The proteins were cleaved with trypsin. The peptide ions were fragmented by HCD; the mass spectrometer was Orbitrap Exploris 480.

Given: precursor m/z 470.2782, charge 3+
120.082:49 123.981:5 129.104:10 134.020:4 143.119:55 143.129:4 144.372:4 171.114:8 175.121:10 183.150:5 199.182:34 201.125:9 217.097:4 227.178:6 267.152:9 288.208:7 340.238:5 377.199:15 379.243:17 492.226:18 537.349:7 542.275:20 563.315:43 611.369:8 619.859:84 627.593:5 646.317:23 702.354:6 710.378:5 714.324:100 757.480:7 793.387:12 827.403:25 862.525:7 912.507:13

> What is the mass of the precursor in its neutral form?
The neutral mass is 1407.813 Da, from (m/z − 1.00728) × 3.

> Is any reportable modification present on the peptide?
None to report.

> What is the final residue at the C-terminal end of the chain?
R = arginine.

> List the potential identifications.
GILGRPLPLDAMR
Assignment confidence: 99%
Alternative assignments: -

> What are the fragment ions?
m/z 143.119: a2
m/z 171.114: b2
m/z 175.121: y1
m/z 377.199: y3
m/z 492.226: y4
m/z 563.315: y10++
m/z 619.859: y11++
m/z 702.354: y6
m/z 912.507: y8

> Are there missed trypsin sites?
Zero.

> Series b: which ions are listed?
b2.